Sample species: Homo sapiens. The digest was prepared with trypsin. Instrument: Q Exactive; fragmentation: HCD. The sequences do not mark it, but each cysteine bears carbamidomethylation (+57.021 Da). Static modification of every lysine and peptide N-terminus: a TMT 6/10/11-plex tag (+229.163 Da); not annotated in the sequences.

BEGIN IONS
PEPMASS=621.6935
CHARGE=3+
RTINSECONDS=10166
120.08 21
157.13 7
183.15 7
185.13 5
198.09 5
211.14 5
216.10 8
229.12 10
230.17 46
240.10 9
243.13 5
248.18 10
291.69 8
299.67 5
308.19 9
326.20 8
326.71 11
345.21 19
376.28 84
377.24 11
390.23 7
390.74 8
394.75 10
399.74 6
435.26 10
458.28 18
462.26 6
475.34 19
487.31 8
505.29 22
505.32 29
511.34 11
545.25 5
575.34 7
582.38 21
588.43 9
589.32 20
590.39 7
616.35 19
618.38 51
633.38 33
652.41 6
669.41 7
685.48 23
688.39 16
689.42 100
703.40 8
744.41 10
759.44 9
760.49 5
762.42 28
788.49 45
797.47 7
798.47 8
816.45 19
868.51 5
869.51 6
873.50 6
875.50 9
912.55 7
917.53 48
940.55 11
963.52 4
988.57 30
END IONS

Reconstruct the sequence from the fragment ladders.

Precursor (3+) at m/z 621.6935: neutral mass 1862.059 Da.

For the y series, read from the C-terminus and start from water plus a proton (19.018):
y1 376.28: +357.26 = K(+229.16)
y2 505.32: +129.04 = E
y3 633.38: +128.06 = Q
y4 762.42: +129.04 = E
y5 875.50: +113.08 = L/I
Final y -> MH+: 987.57 = a gap that this step does not resolve

Take a proton (1.007) as the start and read the b series from the N-terminus:
b1 377.24: +376.23 = F with the terminal +229.16
b2 505.29: +128.05 = Q
b3 618.38: +113.09 = L/I
b4 689.42: +71.04 = A
b5 788.49: +99.07 = V
b6 917.53: +129.04 = E
b7 988.57: +71.04 = A

The matching peptide is FQLAVEALEQEK; 1862.056 Da is its calculated mass. Telling L from I takes more than these masses.

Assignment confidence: secure
Marked peaks: 120.08 -> Imm-F; 157.13 -> LA-CO internal; 185.13 -> LA internal; 229.12 -> VE internal; 230.17 -> intact tag; 243.13 -> LE internal; 308.19 -> y3-H2O²⁺; 376.28 -> y1; 377.24 -> b1; 487.31 -> y2-H2O; 505.29 -> b2; 505.32 -> y2; 590.39 -> a3; 616.35 -> y3-NH3; 618.38 -> b3; 633.38 -> y3; 689.42 -> b4; 744.41 -> y4-H2O; 760.49 -> a5; 762.42 -> y4; 788.49 -> b5; 875.50 -> y5; 917.53 -> b6; 988.57 -> b7